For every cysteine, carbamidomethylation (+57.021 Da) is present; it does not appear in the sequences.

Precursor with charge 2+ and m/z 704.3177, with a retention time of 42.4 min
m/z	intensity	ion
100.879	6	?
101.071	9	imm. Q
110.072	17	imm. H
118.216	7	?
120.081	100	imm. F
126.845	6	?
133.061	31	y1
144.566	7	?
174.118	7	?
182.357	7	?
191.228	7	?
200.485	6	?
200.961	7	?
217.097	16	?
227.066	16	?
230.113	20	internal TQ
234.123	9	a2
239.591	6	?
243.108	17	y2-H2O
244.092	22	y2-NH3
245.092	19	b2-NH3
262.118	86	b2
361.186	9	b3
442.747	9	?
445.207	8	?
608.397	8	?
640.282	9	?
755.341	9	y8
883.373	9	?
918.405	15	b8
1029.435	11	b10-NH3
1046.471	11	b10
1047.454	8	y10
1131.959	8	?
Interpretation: FNVEYHAGGATQN (99%)
Molecular formula: C61H86N18O21
Calculated mass: 1406.6215 Da
Share of listed intensity explained: 72%
Cleavages seen: 6 of 12
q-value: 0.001
Measured neutral mass: 1406.621 Da
Cleavage: one end was not made by the enzyme

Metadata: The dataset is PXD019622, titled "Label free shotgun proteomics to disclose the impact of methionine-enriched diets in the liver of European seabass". Sample source (organism): Dicentrarchus labrax. Experimental condition: material: liver; time: 85 days of feeding. Peptides were generated by digestion with trypsin. Data were collected on Q Exactive.